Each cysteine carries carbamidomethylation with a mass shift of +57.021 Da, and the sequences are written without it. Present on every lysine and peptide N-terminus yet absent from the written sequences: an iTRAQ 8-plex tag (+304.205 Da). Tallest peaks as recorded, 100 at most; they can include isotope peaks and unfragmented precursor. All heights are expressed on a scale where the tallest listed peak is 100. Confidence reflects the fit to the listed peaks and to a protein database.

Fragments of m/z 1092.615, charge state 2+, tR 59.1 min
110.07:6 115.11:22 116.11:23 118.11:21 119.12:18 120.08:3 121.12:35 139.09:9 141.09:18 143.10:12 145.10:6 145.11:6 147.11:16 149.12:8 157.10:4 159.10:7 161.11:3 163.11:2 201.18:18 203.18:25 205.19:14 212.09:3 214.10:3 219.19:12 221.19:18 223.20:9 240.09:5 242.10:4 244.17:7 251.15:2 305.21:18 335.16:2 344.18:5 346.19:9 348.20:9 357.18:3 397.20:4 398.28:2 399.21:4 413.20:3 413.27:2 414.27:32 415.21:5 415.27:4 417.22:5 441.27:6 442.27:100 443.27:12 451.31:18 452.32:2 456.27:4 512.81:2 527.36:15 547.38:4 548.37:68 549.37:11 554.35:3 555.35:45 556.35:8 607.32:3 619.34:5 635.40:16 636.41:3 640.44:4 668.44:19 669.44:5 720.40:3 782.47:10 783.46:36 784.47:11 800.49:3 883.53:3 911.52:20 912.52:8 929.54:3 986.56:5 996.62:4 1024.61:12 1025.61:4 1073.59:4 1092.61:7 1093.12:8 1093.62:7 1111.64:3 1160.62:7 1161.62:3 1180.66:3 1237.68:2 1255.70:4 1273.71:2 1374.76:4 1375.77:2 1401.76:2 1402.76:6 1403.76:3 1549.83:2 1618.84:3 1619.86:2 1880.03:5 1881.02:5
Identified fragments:
ion	m/z
y1 +K	451.31
y2 +P	548.37
y3 +S	635.40
y4 +F	782.47
y5 +F	929.54
y6 +G	986.56
y7 +S	1073.59
y8 +S	1160.62
y9 +L	1273.71
y10 +Q	1401.76
b1 +H	442.27
b2 +I	555.35
b3 +I	668.44
b4 +D	783.46
b5 +Q	911.52
b6 +L	1024.61
b7 +S	1111.64
b9 +SG	1255.70
b10 +F	1402.76
b11 +F	1549.83
b8-18	1180.66
b9-18	1237.68
b9-18(2+)	619.34
b12-18	1618.84
a1	414.27
a2	527.36
a3	640.44
a5	883.53
a6	996.62
a10	1374.76
precursor(2+)	1092.61
IDQ internal	357.18
imm(H)	110.07
reporter ion	115.11
reporter ion	116.11
reporter ion	118.11
reporter ion	119.12
reporter ion	121.12
a1 iso1	415.27
b1 iso1	443.27
y1 iso1	452.32
y2 iso1	549.37
b2 iso1	556.35
y3 iso1	636.41
b3 iso1	669.44
b4 iso1	784.47
b5 iso1	912.52
b6 iso1	1025.61
precursor(2+) iso1	1093.12
precursor(2+) iso2	1093.62
y8 iso1	1161.62
b10 iso1	1403.76
b12-18 iso1	1619.86
Leading candidate: HIIDQLSSGFFSPK
Conf.: 0.99
Cleavages seen: 13 of 13
Neutral mass: 2183.215 Da
Order not fixed by the main ion series: none

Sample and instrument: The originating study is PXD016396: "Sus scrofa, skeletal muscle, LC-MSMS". The sample is from Sus scrofa domesticus. Recorded for this sample: run type: fraction series; strain: Duroc x Landrace x Large White crossbred; material: longissimus dorsi skeletal muscle; multiplexed diets: control (1.31% lysine), lysine deficiency (0.83% lysine), lysine rescue, pooled reference; fraction: 12. Digestion enzyme: trypsin. MS2 spectra: HCD, acquired on Orbitrap Fusion.